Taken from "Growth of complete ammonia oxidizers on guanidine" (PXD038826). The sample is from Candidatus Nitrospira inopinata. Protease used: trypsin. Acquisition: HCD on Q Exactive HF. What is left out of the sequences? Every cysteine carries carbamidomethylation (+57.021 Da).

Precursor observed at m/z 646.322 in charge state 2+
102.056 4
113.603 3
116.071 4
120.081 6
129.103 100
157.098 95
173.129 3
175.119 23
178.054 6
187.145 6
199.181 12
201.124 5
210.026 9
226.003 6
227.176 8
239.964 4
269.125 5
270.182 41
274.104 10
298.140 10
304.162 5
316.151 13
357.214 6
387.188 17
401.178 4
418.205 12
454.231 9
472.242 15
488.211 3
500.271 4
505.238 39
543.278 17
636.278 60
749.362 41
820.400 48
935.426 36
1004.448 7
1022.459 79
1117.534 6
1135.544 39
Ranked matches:
1. [Carbamyl]-ILSDALMSNER [good, 90%]
PTMs: carbamylation on the N-terminus
Chemical formula: C52H90N16O20S
Theoretical neutral mass: 1290.6238 Da
Explained intensity: 90%
Backbone bonds with an ion: 10 of 10
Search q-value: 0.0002
Source protein: Putative Oligoendopeptidase F (NITINOP_3281, A0A0S4KY07)
Taxon: Candidatus Nitrospira
Precursor neutral mass: 1290.629 Da
Ions assigned: 175.12 y1, 304.16 y2, 418.21 y3, 505.24 y4, 636.28 y5, 749.36 y6, 820.40 y7, 935.43 y8, 1022.46 y9, 1135.54 y10, 157.10 b1, 270.18 b2, 357.21 b3, 472.24 b4, 543.28 b5, 401.18 y3-NH3, 488.21 y4-NH3, 1004.45 y9-H2O, 454.23 b4-H2O, 129.10 a1, 173.13 LS-CO internal, 201.12 LS internal, 274.10 SDA internal, 298.14 LSD-H2O internal, 316.15 LSD internal, 387.19 LSDA internal, 102.06 immonium E